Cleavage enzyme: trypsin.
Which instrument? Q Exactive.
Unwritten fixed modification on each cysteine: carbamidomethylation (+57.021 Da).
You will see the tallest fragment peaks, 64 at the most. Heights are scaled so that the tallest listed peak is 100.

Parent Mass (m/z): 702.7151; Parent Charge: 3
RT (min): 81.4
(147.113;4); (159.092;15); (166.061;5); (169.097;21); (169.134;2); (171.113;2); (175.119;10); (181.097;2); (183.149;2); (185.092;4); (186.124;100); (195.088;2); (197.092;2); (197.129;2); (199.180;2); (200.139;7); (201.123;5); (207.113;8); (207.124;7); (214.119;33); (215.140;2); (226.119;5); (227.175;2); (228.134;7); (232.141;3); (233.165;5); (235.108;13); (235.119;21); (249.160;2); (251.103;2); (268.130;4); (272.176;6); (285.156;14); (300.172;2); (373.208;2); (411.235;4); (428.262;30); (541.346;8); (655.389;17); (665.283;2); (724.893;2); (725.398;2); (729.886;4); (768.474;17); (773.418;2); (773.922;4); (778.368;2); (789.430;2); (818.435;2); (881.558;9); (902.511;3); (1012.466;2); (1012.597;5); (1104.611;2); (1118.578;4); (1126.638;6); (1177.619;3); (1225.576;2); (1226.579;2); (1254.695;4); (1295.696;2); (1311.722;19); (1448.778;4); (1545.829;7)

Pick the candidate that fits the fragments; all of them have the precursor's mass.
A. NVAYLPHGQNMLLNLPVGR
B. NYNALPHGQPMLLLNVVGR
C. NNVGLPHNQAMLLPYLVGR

NVAYLPHGQNMLLNLPVGR, choice A. Matched fragment ions of the b and y series: 18 for A, 2 for B and 2 for C.

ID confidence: 99%
Matched peaks:
  169.134 internal PV-28
  171.113 internal VA
  175.119 y1
  186.124 a2
  195.088 internal HG
  197.092 b2-17
  197.129 internal PV
  199.180 internal LL-28
  200.139 internal LN-28
  207.113 internal AY-28
  207.124 internal PH-28
  214.119 b2
  227.175 internal LL
  228.134 internal LN
  232.141 y2
  235.108 internal AY
  235.119 internal PH
  268.130 b3-17
  285.156 b3
  411.235 y4-17
  428.262 y4
  541.346 y5
  655.389 y6
  665.283 internal PHGQNM
  724.893 y13^2
  725.398 y13^2+i
  768.474 y7
  773.418 y14^2
  881.558 y8
  1012.597 y9
  1126.638 y10
  1225.576 b11
  1226.579 b11+i
  1254.695 y11
  1311.722 y12
  1448.778 y13
  1545.829 y14